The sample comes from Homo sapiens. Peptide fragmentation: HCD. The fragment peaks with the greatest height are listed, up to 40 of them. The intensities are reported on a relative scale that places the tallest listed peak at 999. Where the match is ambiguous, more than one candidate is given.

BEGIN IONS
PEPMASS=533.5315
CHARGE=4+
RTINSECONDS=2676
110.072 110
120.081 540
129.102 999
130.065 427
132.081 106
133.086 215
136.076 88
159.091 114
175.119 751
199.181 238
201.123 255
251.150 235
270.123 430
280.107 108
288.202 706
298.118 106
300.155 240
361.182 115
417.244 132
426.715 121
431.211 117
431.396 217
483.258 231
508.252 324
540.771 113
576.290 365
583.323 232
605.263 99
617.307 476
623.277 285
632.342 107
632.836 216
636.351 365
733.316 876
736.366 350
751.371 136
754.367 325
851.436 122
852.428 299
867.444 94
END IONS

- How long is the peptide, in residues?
  The peptide has 19 residues.

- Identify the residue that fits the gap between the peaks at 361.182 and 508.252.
  Gap: 147.070 | Match: phenylalanine (F) | Residue mass: 147.068

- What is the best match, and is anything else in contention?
  IHTDSSLLLADITDKFGQ(+0.98)R (prob. 99%)

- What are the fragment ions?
  175.119 [y1] | 120.081 [imm. F] | 576.290 [y10^2+] | 636.351 [y5] | 736.366 [b7-H2O] | 754.367 [b7] | 508.252 [y4] | 852.428 [y7] | 623.277 [b6-H2O] | 201.123 [int(SL)] | 300.155 [int(LAD)] | 251.150 [b2] | 483.258 [y8^2+] | 632.836 [y11^2+] | 751.371 [y6] | 426.715 [y7^2+] | 361.182 [y3] | 540.771 [y9^2+] | 110.072 [imm. H] | 867.444 [b8]

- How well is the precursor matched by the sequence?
  Calculation gives m/z 533.5312, hence an error of +0.6 ppm.